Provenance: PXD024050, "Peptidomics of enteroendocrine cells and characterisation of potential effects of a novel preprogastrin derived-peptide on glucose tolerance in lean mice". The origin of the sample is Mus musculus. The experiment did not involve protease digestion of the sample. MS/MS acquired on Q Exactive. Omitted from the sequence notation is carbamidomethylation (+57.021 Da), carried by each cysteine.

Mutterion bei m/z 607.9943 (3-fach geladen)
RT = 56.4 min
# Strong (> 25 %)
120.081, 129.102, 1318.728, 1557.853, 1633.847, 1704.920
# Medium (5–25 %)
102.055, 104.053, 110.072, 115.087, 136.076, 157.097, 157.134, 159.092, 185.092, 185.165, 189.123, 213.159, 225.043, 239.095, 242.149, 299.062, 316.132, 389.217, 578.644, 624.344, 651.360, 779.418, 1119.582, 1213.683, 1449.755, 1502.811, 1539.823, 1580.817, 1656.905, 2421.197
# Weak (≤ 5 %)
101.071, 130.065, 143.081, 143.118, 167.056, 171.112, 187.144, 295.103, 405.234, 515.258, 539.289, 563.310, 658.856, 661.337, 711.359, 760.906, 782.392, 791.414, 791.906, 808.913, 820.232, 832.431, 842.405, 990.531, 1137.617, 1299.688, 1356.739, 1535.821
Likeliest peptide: (+42.01)-AKFIRNFAEKAPSMVA, secure, 99%
Modifications: acetylation on the N-terminus; Formula: C83H132N22O22S; Calculated mass: 1820.9607 Da; Precursor error: +0.2 ppm; Intensity explained: 34%; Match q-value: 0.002; Source protein: ATP synthase F(0) complex subunit g, mitochondrial (Atp5mg, Q9CPQ8); Taxon: Mus musculus; Observed mass: 1820.961 Da; Stretches of unproven order: A1-K2, I4-A8, P12-S13, V15-A16
Peak labels:
- 189.123: y2
- 832.431: y8
- 1580.817: y14
- 242.149: b2
- 389.217: b3
- 1119.582: b9
- 624.344: b10++
- 1318.728: b11
- 1502.811: b13
- 1633.847: b14
- 171.112: y2-H2O
- 782.392: y14-NH3++
- 651.360: b11-NH3++
- 808.913: b14-NH3++
- 316.132: PSM internal
- 102.055: E immonium
- 104.053: M immonium
- 120.081: F immonium